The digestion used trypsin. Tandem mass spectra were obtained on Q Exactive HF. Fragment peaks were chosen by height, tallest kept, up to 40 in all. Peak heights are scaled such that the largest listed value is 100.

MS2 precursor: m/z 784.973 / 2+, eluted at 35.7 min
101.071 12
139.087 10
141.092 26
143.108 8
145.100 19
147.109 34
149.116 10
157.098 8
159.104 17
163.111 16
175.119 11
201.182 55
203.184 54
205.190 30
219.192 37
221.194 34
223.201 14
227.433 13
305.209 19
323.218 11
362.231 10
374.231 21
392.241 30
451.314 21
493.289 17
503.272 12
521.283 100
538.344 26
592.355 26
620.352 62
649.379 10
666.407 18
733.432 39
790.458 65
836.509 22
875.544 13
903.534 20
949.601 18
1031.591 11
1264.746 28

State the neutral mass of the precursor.
Result 1567.931 Da; calc: (m/z − 1.00728) × 2.

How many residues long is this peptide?
Residue count: 9.

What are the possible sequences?
1. (+304.21)-SEVLGIQSK(+304.21) (99%)

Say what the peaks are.
y1 451.314 | y2 538.344 | y3 666.407 | y5 836.509 | y6 949.601 | b1 392.241 | b2 521.283 | b3 620.352 | b4 733.432 | b5 790.458 | b6 903.534 | b7 1031.591 | y3-NH3 649.379 | b2-H2O 503.272 | a2 493.289 | a3 592.355 | a6 875.544 | Q immonium 101.071 | intact tag 305.209

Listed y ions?
y1, y2, y3, y5 and y6.

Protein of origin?
Synaptobrevin homolog YKT6 (YKT6, A0A8C2NAQ9), residues 174 to 182 (shared; other genes: 1).

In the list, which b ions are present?
b1, b2, b3, b4, b5, b6 and b7.

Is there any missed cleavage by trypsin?
None present.